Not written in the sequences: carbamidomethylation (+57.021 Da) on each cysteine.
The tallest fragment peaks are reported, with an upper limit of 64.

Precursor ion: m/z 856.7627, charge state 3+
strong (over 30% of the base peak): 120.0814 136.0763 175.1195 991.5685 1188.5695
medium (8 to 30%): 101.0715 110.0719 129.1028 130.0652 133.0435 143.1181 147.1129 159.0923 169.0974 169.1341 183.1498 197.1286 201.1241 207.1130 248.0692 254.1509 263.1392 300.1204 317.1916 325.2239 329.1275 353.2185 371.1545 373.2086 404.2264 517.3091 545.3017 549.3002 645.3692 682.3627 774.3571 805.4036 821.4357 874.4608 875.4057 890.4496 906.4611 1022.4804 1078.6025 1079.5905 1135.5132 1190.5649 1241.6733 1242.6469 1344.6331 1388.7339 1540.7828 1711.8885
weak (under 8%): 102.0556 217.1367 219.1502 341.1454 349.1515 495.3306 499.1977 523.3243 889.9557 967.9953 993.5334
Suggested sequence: VSCSTVGVSTTTFYSPVLHGDVVR
Estimated probability: 0.90
Theoretical neutral mass: 2567.2690 Da | Precursor mass error: -1.1 ppm | Matched intensity: 42% | Cleavages seen: 9 of 23 | Observed mass: 2567.266 Da | Order taken from the database: V1-V6, G7-V8, S9-T12, P16-L18, G20-V23
Identified fragments: imm(H) at 110.0719 | imm(F) at 120.0814 | imm(C(cam)) at 133.0435 | imm(Y) at 136.0763 | b2-H2O at 169.0974 | y1 at 175.1195 | b3-H2O at 329.1275 | y5 at 545.3017 | y6 at 682.3627 | y16^2 at 889.9557 | y16^2+i at 890.4496 | y18^2 at 967.9953 | y9 at 991.5685 | y10 at 1078.6025 | b23-H2O^2 at 1188.5695 | y11 at 1241.6733 | y12 at 1388.7339

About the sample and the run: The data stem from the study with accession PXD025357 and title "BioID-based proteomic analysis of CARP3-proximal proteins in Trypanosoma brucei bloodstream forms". The analysed material came from Trypanosoma brucei. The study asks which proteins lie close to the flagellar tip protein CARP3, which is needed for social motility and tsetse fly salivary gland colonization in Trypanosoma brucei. Sample conditions: material: cells; time: bloodstream form. Proteins were digested with trypsin. These spectra were measured on Q Exactive. Processing: isotope clusters collapsed and converted to charge 1; other peaks left as measured.